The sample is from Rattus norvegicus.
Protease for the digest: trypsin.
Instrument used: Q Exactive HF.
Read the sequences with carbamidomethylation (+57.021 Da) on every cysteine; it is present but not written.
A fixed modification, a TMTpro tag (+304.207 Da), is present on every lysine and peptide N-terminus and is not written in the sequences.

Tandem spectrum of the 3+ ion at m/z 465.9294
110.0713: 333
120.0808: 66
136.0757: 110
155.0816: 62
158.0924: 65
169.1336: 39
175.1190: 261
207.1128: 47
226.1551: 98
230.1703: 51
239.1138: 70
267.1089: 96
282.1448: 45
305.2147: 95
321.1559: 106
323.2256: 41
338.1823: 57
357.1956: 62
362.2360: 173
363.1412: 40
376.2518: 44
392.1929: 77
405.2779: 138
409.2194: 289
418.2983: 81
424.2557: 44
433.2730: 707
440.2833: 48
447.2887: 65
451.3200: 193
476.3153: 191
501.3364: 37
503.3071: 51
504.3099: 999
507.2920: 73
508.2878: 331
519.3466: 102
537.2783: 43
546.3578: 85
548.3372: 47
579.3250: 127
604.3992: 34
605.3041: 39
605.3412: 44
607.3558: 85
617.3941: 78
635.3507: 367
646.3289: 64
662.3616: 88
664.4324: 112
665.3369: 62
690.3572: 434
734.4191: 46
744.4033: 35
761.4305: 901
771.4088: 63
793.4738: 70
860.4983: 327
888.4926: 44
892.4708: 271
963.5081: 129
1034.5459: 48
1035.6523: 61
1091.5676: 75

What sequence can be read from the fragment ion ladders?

The uncharged mass of the precursor at m/z 465.9294 (3+) is 1394.766 Da.

The y ions, taken from the C-terminus, build up from water plus a proton (19.018):
y1 175.1190: +156.1012 = R
y2 338.1823: +163.0633 = Y
y3 409.2194: +71.0371 = A
y4 508.2878: +99.0684 = V
y5 579.3250: +71.0372 = A
y6 662.3616: +83.0366 = T(-18.01)
y7 761.4305: +99.0689 = V
y8 892.4708: +131.0403 = M
y9 963.5081: +71.0373 = A
y10 1034.5459: +71.0378 = A
The gap from the last y ion to the whole peptide (MH+) is 361.23, which corresponds to G with the terminal +304.21

From the N-terminus, the b series, with one proton (1.007) as its origin:
b1 362.2360: +361.2287 = G with the terminal +304.21
b2 433.2730: +71.0370 = A
b3 504.3099: +71.0369 = A
b4 635.3507: +131.0408 = M
b5 734.4191: +99.0684 = V
b7 888.4926: +154.0735 = a gap, perhaps G + P

Calculated mass 1394.766 Da; matched peptide GAAMVT[Dehydrated]AVAYR.

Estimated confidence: 90%
Assigned peaks: b3 504.31, y7 761.43, b2 433.27, b4 635.35, y4 508.29, a7 860.50, y3 409.22, y8 892.47, y1 175.12, a3 476.32, b1 362.24, a2 405.28, y9 963.51, y5 579.33, Y immonium 136.08, y2-NH3 321.16, whole tag 305.21, y6 662.36, a4 607.36, y3-NH3 392.19, y1-NH3 158.09, internal T[Dehydrated]A 155.08, y2 338.18, y10 1034.55, b5 734.42, b7 888.49, y7-NH3 744.40